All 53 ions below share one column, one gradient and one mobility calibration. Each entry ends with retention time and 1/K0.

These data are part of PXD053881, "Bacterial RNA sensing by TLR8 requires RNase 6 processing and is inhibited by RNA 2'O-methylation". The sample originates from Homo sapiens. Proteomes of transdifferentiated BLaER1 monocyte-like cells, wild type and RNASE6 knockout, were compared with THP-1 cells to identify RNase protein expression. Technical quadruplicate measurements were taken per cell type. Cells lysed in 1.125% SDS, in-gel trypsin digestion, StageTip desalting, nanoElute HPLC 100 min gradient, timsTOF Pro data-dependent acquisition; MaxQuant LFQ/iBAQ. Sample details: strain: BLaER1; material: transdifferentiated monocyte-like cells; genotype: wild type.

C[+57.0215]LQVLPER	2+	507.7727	33.7	0.844
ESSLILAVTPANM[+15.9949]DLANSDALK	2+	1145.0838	76.3	1.254
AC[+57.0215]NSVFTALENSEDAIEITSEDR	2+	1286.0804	91.0	1.335
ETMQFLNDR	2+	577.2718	40.1	0.881
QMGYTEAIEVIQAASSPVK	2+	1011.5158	83.8	1.188
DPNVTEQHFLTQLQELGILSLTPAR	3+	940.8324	93.0	0.991
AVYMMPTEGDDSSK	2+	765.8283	36.7	1.032
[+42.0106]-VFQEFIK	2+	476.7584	80.3	0.833
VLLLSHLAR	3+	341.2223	41.6	0.721
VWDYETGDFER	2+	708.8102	52.8	0.963
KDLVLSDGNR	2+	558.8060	11.7	0.885
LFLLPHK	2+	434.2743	39.6	0.804
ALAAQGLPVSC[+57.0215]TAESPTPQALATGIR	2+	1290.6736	71.6	1.344
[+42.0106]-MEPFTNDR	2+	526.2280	52.6	0.841
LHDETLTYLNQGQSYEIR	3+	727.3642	56.2	0.906
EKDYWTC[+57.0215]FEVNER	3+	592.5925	56.0	0.815
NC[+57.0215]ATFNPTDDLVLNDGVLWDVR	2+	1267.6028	87.9	1.309
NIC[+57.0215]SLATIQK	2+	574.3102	36.5	0.894
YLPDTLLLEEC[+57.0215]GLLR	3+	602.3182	86.2	0.875
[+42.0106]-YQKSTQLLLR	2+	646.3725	26.4	0.992
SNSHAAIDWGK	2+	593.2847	14.3	0.919
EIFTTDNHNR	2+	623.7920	10.7	0.924
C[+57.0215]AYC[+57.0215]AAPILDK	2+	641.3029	38.7	0.930
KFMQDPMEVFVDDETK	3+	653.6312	72.5	0.867
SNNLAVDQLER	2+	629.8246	34.4	0.921
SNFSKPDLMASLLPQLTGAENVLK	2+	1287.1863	87.9	1.350
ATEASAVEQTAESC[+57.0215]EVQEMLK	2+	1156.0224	66.8	1.254
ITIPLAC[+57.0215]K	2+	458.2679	44.9	0.792
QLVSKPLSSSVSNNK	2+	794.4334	16.0	1.098
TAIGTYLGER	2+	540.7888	38.3	0.860
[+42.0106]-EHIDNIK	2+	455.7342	8.1	0.802
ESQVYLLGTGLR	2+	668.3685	62.3	0.960
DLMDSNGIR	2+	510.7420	33.0	0.834
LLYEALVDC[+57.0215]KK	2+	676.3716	47.0	1.011
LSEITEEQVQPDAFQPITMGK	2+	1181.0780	73.2	1.254
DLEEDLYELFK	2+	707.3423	93.2	0.985
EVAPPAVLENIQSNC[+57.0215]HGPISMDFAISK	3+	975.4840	82.4	1.039
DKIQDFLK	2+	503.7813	31.3	0.862
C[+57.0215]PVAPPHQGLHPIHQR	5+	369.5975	11.9	0.734
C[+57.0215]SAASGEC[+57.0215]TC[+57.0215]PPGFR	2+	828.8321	24.1	1.025
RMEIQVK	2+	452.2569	10.7	0.807
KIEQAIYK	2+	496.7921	10.1	0.838
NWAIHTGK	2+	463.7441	12.5	0.804
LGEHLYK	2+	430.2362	10.9	0.784
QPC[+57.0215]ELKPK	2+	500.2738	11.1	0.831
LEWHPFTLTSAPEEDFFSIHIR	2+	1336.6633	86.7	1.386
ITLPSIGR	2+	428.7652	50.5	0.777
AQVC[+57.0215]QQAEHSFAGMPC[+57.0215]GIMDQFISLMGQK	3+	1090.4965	91.2	1.075
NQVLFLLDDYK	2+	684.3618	79.0	0.979
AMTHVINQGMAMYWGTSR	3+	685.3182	63.1	0.861
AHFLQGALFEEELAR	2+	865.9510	69.6	1.106
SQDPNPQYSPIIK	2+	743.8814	36.0	1.016
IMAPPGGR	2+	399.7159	12.0	0.750